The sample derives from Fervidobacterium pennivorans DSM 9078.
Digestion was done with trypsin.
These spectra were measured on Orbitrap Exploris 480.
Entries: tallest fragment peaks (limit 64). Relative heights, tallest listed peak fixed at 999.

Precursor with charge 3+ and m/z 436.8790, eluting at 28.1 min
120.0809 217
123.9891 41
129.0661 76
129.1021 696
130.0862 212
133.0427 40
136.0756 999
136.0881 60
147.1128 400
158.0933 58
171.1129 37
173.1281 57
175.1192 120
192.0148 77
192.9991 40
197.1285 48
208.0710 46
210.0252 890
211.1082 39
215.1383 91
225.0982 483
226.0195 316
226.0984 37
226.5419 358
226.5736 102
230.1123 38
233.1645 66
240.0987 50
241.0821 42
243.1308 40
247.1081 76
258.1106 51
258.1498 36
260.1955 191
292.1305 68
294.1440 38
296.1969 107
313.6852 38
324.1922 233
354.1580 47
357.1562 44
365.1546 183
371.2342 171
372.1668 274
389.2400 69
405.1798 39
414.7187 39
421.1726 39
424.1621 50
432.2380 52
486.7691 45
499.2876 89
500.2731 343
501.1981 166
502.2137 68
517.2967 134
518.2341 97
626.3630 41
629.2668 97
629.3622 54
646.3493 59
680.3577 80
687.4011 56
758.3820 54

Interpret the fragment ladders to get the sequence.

The precursor ion at m/z 436.8790 carries charge 3+, so its neutral mass is 1307.615 Da.

y series, C-terminal end first, starting from the mass of water plus a proton (19.018):
y1 147.1128: +128.0950 = K
y2 260.1955: +113.0827 = L/I
y3 389.2400: +129.0445 = E
y4 517.2967: +128.0567 = Q
y5 680.3577: +163.0610 = Y
From the last y ion to the intact peptide (MH+): 628.26 = residues left unassigned

Starting from a proton (1.007), the b series reads from the N-terminus:
b2 225.0982: +224.0909 = possibly H + S (order not shown)
b3 372.1668: +147.0686 = F
b5 629.2668: +257.1000 = possibly A + W, or C(+57.02) + P, or E + Q (order not shown)

Combined: [gap 224.0909]F[gap 257.1000]YQELK. These steps give only the mass of each gap. Any L could be I.

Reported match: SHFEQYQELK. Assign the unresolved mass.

SH weighs 224.091, for the gap of 224.0909.
EQ weighs 257.101, for the gap of 257.1000.
Its calculated mass is 1307.615 Da, and the precursor gives 1307.615.

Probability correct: 0.99
Peak assignments: 120.0809 imm F, 129.1021 y1-H2O, 130.0862 y1-NH3, 136.0756 imm Y, 147.1128 y1, 225.0982 b2, 230.1123 EQ-CO internal, 240.0987 EQ-H2O internal, 258.1106 EQ internal, 260.1955 y2, 292.1305 QY internal, 354.1580 b3-H2O, 372.1668 b3, 389.2400 y3, 405.1798 FEQ internal, 421.1726 EQY internal, 499.2876 y4-H2O, 500.2731 y4-NH3, 517.2967 y4, 629.2668 b5, 680.3577 y5